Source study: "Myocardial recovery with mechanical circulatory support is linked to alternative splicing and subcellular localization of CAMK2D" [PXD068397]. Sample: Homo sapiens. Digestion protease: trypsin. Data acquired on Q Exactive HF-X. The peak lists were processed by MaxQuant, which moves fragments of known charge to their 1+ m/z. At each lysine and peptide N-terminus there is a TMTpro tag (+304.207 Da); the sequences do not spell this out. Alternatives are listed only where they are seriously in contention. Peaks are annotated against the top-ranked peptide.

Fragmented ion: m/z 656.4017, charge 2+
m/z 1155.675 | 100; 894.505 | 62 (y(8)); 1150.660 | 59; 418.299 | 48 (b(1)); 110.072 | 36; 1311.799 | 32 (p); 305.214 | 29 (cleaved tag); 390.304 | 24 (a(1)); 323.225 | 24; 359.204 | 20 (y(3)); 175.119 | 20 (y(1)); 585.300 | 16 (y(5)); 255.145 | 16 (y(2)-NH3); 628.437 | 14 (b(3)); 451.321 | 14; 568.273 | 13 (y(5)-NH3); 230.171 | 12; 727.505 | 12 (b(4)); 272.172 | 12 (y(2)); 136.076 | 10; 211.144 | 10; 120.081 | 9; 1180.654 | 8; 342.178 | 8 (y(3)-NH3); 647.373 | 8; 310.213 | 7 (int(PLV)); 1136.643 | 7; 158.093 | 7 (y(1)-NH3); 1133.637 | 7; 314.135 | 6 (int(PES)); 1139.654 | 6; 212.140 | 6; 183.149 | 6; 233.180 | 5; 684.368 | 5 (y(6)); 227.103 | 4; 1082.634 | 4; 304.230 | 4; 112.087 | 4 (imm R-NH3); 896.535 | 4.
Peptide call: LPLVPESPR
ID confidence: very strong, 99%
PTMs: only the fixed ones; Formula: C54[13C]7H103N13[15N]2O16; Calculated monoisotopic mass: 1310.7883 Da; Error: +0.4 ppm; Explained intensity: 51%; Backbone bonds with an ion: 6 of 8; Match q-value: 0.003; Organism: Homo sapiens; Residues the ladder does not order: P2-L3, P5-E6